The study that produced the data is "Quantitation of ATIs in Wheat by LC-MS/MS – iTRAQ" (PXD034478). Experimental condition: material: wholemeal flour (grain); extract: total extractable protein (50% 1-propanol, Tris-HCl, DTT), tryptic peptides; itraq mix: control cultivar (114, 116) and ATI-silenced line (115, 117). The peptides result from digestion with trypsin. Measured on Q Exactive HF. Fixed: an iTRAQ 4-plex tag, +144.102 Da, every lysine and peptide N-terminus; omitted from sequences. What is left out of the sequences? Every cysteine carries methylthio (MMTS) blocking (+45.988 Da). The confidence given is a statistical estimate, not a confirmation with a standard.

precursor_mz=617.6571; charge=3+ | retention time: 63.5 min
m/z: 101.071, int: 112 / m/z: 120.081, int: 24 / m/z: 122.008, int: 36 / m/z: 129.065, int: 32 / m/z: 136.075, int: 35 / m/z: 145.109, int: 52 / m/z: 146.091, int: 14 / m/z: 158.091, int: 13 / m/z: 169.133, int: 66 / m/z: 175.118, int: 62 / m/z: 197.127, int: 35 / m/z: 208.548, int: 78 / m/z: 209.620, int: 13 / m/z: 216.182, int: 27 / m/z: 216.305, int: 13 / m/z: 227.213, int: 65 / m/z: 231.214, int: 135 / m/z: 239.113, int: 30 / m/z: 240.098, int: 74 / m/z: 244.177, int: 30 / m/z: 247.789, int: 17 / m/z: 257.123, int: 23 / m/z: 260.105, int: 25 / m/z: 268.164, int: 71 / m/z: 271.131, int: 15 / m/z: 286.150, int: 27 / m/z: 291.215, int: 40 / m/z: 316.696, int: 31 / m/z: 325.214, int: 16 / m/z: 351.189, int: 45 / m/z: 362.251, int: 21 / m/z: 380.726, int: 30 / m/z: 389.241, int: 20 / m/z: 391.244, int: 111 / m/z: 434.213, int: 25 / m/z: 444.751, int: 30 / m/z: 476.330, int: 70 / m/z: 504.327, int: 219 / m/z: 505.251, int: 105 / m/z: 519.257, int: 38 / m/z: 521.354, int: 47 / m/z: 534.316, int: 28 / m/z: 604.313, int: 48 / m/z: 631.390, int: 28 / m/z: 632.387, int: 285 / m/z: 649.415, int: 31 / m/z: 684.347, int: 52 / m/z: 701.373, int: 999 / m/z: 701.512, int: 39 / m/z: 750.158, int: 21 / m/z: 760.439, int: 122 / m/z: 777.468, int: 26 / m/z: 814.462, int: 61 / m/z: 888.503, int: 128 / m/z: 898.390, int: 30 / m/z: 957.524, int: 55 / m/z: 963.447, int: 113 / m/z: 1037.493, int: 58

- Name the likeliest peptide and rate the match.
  {"VFLQQQCIPVAMQR": 0.99}

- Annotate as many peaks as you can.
  701.373 is y6, 632.387 is b4, 504.327 is b3, 888.503 is b6, 760.439 is b5, 963.447 is y8, 101.071 is immonium Q, 391.244 is b2, 505.251 is y4, 268.164 is int PVA, 476.330 is a3, 169.133 is int PV-CO, 175.118 is y1, 814.462 is y7, 1037.493 is b7, 145.109 is intact tag, 684.347 is y6-NH3, 604.313 is y5, 351.189 is y6^2, 197.127 is int PV, 244.177 is b1, 216.182 is a1, 286.150 is y2-NH3, 260.105 is int MQ, 434.213 is y3, 120.081 is immonium F, 257.123 is int QQ, 158.091 is y1-NH3

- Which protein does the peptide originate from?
  Glutenin, low molecular weight subunit (P10385, Triticum aestivum), residues 199 to 212 (shared; other genes: 33).

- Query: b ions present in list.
  b1, b2, b3, b4, b5, b6 and b7.